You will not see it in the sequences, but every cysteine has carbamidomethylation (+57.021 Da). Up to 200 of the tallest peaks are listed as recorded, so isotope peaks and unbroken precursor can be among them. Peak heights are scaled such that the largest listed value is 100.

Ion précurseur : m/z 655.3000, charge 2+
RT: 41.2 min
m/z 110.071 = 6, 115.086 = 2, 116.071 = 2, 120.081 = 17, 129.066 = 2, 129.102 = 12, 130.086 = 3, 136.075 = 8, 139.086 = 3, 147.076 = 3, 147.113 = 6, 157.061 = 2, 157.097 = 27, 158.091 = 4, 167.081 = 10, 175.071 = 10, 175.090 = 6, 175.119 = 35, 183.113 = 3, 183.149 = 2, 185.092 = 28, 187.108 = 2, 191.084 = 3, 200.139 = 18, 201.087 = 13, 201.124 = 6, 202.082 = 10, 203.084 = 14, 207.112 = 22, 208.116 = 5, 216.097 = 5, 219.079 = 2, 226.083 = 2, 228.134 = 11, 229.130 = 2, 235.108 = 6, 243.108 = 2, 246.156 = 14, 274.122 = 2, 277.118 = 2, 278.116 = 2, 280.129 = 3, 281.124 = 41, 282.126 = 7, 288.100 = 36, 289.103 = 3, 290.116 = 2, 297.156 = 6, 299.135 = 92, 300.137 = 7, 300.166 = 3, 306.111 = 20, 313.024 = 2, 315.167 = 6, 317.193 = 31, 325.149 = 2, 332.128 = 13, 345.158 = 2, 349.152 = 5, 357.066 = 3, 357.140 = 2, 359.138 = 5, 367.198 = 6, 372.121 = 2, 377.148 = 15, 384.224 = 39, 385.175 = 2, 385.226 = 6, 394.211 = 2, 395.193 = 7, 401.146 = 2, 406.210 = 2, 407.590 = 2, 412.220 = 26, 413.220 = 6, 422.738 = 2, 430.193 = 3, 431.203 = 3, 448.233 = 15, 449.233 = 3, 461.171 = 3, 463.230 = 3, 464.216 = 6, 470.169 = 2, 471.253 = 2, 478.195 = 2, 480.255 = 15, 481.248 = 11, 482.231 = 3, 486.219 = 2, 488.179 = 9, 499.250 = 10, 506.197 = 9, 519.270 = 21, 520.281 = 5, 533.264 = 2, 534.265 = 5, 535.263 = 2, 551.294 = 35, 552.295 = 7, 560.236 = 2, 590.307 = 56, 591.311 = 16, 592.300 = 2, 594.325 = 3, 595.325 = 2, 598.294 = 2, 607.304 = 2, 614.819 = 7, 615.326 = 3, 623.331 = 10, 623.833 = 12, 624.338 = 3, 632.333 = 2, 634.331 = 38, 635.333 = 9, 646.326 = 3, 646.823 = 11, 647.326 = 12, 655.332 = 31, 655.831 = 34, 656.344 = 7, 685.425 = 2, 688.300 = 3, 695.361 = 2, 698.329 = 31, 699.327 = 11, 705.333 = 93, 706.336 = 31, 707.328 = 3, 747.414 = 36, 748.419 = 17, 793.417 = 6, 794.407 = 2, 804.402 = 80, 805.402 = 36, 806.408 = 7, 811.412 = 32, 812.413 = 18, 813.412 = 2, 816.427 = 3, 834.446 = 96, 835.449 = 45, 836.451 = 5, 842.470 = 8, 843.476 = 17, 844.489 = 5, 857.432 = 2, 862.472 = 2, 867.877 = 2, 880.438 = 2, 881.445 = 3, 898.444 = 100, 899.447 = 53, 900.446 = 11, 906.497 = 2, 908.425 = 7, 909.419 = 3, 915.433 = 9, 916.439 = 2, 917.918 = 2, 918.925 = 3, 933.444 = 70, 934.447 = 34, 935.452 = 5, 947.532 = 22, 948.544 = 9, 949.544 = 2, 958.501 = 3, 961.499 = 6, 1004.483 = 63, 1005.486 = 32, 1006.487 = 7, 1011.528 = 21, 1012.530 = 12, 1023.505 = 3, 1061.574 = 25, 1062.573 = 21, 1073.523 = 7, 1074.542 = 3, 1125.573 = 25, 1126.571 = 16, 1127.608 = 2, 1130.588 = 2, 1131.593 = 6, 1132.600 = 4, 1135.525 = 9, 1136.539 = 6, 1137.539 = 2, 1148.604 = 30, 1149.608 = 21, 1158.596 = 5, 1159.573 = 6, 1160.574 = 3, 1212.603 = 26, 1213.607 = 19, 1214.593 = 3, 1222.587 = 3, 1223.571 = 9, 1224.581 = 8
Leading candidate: SSMAEVDAAMAAR - almost certain, 99%
Mods: none
Elemental formula: C51H88N16O20S2
Error: +4.0 ppm
Bonds covered: 11 of 12
Source protein: Heterogeneous nuclear ribonucleoproteins A2/B1 (HNRNPA2B1, P22626)
Position in protein: 70-82
Taxon: Homo sapiens
Ion assignments: y1 (175.119), y2 (246.156), y3 (317.193), y4 (448.233), y5 (519.270), y6 (590.307), y7 (705.333), y8 (804.402), y9 (933.444), y10 (1004.483), y11 (1135.525), b2 (175.071), b3 (306.111), b4 (377.148), y1-NH3 (158.091), y2-NH3 (229.130), y3-NH3 (300.166), y4-NH3 (431.203), y9-H2O (915.433), b2-H2O (157.061), b3-H2O (288.100), b4-H2O (359.138), b5-H2O (488.179), a2 (147.076), a3 (278.116), a4 (349.152), int(AAM) (274.122), int(SMA) (290.116), int(MAE) (332.128), int(AAMA) (345.158), b3-H2O M+1 (289.103), y4 M+1 (449.233), y6 M+1 (591.311), y7 M+1 (706.336), y8 M+1 (805.402), y8 M+2 (806.408), y9-H2O M+1 (916.439), y9 M+1 (934.447), y9 M+2 (935.452), y10 M+1 (1005.486), y10 M+2 (1006.487)
Looks chimeric with: PSNLSLM(+15.99)AYAAR, 2+, precursor 655.33. Ions: b2 (185.092), b3 (299.135), b4 (412.220), y4 (480.255), b5 (499.250), y5 (551.294), y6 (698.329), y7 (811.412), y8 (898.444), y9 (1011.528), y10 (1125.573), y11 (1212.603)

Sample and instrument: This one is from Homo sapiens. Peptide fragmentation: HCD.